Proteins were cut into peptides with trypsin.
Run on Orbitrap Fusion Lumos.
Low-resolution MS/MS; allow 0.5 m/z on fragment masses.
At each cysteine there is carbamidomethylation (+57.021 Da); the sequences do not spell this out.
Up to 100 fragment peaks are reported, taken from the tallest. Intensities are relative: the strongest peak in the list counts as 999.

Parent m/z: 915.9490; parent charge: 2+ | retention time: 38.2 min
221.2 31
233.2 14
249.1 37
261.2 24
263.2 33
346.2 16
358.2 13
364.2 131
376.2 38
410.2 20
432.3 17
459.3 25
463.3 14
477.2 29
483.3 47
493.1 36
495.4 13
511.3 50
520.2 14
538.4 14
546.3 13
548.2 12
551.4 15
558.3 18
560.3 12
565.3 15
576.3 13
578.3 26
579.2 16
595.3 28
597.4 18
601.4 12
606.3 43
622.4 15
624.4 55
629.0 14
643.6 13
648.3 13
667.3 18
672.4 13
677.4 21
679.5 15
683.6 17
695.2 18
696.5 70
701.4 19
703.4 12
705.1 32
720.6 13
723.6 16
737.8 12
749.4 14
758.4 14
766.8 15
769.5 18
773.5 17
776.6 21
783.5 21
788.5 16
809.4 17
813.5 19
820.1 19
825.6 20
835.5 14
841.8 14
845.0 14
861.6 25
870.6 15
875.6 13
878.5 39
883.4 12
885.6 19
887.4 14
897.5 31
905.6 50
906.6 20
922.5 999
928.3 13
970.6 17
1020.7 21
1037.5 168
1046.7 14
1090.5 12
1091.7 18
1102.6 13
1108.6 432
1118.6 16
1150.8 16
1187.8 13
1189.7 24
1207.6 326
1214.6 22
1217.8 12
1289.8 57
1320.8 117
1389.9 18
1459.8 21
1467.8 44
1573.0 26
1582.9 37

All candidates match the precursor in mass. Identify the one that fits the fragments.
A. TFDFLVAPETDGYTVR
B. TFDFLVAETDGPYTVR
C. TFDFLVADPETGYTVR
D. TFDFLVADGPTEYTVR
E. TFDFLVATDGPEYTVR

C
Matched b and y ions stand at 14 for A, 12 for B, 16 for C, 14 for D and 13 for E.

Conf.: confident, 99%
Identified fragments: 221.2 (a2), 249.1 (b2), 364.2 (b3), 483.3 (a4), 493.1 (b4-H2O), 511.3 (b4), 578.3 (y5-NH3), 595.3 (y5), 606.3 (b5-H2O), 624.4 (b5), 696.5 (y6), 776.6 (b7-H2O), 905.6 (y8-NH3), 906.6 (y8-NH3 isotope), 922.5 (y8), 1037.5 (y9), 1108.6 (y10), 1189.7 (y11-H2O), 1207.6 (y11), 1320.8 (y12), 1467.8 (y13), 1582.9 (y14)